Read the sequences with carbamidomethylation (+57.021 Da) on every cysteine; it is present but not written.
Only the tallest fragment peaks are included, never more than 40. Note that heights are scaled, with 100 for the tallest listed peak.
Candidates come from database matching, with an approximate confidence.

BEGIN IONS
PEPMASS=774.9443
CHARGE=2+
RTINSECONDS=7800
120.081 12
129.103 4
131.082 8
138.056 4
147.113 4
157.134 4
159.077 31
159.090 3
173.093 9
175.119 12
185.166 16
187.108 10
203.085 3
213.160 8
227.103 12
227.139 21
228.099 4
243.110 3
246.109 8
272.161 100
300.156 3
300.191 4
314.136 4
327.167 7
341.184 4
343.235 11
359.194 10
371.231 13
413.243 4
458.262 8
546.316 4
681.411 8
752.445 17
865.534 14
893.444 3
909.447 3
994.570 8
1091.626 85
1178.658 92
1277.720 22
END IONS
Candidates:
- SALVSPEIAFFVLR | 0.99
Mods: none
Formula: C74H117N17O19
Monoisotopic mass: 1547.8712 Da
Cleavages seen: 9 of 13
Source protein: GCN5-related N-acetyltransferase (Pden_1796, A1B2Z9)
Observed mass: 1547.874 Da
Stretches of unproven order: S1-A2, F10-L13
Labelled peaks: 120.081 F immonium; 131.082 a2; 159.077 b2; 175.119 y1; 185.166 internal LV-28; 187.108 internal VS; 213.160 internal LV; 227.103 internal PE; 272.161 b3; 300.191 internal LVS; 314.136 internal SPE; 343.235 a4; 371.231 b4; 458.262 b5; 546.316 y9^2; 681.411 y5; 752.445 y6; 865.534 y7; 994.570 y8; 1091.626 y9; 1178.658 y10; 1277.720 y11

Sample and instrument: The sample is from Paracoccus denitrificans PD1222. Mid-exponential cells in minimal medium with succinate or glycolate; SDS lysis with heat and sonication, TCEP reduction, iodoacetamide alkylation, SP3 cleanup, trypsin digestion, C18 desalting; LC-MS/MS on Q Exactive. Sample details: strain: PD1222; material: cells; time: mid-exponential phase; extract: SDS lysate, tryptic peptides (SP3). The sample was digested using trypsin. The instrument was Q Exactive.